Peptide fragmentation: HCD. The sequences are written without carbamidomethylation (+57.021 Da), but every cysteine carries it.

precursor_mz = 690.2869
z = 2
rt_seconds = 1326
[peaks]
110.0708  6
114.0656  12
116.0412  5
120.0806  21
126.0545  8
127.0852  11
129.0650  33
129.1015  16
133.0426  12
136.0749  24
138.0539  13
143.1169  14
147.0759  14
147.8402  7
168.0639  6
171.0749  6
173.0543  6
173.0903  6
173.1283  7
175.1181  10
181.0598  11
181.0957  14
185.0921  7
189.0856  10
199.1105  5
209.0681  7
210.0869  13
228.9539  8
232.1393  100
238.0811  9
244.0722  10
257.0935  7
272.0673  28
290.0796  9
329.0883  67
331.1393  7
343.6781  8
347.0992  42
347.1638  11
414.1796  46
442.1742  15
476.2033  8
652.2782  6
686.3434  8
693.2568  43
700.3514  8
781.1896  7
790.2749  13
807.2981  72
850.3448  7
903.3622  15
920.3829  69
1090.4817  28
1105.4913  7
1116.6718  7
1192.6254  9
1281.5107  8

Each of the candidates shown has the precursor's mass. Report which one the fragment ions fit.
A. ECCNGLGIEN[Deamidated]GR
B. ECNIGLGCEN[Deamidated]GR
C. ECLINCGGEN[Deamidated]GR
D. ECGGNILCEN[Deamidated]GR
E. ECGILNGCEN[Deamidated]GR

Option: E; peptide: ECGILNGCEN[Deamidated]GR. In terms of matched b and y ions, the counts are 6 for A, 7 for B, 6 for C, 7 for D and 10 for E.

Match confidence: 99%
Fragment assignments:
mz,ion
232.1393,y2+
807.2981,y7+
920.3829,y8+
329.0883,b3-H2O+
693.2568,y6+
347.0992,b3+
1090.4817,y10+
272.0673,b2-H2O+
442.1742,b4-H2O+
903.3622,y8-NH3+
790.2749,y7-NH3+
133.0426,immonium C(cam)
347.1638,y3+
175.1181,y1+
290.0796,b2+
476.2033,y4+
331.1393,CGI internal
173.0543,N[Deamidated]G internal